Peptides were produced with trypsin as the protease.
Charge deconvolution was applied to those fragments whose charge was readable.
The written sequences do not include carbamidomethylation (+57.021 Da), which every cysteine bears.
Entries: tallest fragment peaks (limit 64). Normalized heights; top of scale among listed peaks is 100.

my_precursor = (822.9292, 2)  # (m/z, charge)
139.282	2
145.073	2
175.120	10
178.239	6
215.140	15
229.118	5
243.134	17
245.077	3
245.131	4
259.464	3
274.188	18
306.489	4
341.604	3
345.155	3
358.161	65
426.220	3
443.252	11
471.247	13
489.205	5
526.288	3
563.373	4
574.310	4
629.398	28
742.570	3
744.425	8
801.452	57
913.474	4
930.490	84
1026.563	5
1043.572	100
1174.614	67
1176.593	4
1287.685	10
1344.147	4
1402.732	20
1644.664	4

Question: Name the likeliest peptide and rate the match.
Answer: LEDLMLEGDLLEVR (confidence 99%)

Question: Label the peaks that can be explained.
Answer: {"1043.572": "y9", "930.490": "y8", "1174.614": "y10", "358.161": "b3", "801.452": "y7", "629.398": "y5", "1402.732": "y12", "274.188": "y2", "243.134": "b2", "215.140": "a2", "471.247": "b4", "443.252": "a4", "175.120": "y1", "1287.685": "y11", "744.425": "y6", "489.205": "internal EDLM", "229.118": "internal DL", "245.131": "internal LM", "913.474": "y8-NH3", "245.077": "internal ED"}

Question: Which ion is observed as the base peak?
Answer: The peak at m/z 1043.572 comes from y9, that is, the last 9 residues (LEGDLLEVR), charge 1+.

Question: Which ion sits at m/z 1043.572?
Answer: m/z 1043.572 is y9: the last 9 residues (LEGDLLEVR), charge 1+.